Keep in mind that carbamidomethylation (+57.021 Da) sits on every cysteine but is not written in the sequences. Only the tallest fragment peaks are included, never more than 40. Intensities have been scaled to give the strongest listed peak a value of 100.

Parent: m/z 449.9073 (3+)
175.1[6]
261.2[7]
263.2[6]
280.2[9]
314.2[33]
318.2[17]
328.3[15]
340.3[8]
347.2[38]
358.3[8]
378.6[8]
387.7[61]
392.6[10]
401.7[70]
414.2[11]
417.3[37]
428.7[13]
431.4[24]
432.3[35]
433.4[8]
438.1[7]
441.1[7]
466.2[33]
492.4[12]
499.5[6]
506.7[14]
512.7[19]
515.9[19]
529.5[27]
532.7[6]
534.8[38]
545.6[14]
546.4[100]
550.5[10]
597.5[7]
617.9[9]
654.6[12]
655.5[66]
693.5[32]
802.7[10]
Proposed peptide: IR[Label:13C(6)15N(4)]PDYFEVYK[Label:13C(6)15N(2)] (very high, 99%)
Mods: a heavy SILAC label on R2 and a heavy SILAC label on K10; Elemental formula: C52[13C]12H92N8[15N]6O17; Intensity explained: 60%; Protein match: Alkaline phosphatase synthesis transcriptional regulatory protein (phoP, A0A0H3KGZ9); Residues: 141-150; Residues the ladder does not order: P3-D4
Marked peaks:
546.4	y4
401.7	b6^2
655.5	b5
534.8	y8^2
347.2	y5^2
417.3	y3
466.2	b7^2
693.5	y5
515.9	b8^2
318.2	y2
328.3	b5^2
428.7	y6^2
492.4	b4
617.9	y9^2
280.2	b2
597.5	b9^2
263.2	b2-NH3

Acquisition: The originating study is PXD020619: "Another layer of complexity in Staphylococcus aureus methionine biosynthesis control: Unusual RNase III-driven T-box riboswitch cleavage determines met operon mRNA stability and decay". The origin of the sample is Staphylococcus aureus subsp. aureus str. Newman. The protease used was trypsin. Frag. method: CID. Fragment masses are of low resolution, good to about 0.5 m/z.